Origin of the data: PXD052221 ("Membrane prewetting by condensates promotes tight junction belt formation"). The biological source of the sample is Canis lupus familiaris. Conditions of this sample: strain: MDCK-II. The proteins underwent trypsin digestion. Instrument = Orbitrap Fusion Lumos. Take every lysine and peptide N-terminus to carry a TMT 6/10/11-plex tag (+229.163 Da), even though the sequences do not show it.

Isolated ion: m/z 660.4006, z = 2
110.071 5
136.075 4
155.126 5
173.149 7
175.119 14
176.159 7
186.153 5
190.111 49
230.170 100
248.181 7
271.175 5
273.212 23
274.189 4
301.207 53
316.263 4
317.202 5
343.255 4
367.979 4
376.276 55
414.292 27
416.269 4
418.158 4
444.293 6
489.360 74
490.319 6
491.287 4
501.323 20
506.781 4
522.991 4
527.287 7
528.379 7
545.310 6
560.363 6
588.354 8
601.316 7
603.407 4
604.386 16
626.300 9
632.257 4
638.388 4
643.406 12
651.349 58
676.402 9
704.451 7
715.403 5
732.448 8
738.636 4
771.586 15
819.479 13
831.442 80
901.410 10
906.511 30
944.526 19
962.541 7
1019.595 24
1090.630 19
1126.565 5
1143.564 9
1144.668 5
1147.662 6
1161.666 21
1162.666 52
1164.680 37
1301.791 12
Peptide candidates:
1. AISSQDIK (prob. 0.99)
Modifications: only the fixed ones
Chemical formula: C52[13C]8H104N12[15N]2O18
Calculated mass: 1318.7862 Da
Share of listed intensity explained: 53%
Cleavages seen: 7 of 7
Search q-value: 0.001
Source protein: DNA primase (PRIM1, A0A8C0MZB4)
Location: 275-282
Neutral mass: 1318.787 Da
Order not fixed by the main ion series: none
Explained peaks: 376.276: y1, 489.360: y2, 604.386: y3, 732.448: y4, 819.479: y5, 906.511: y6, 1019.595: y7, 301.207: b1, 414.292: b2, 501.323: b3, 588.354: b4, 831.442: b6, 944.526: b7, 273.212: a1, 560.363: a4, 418.158: int. SSQD, 230.170: intact tag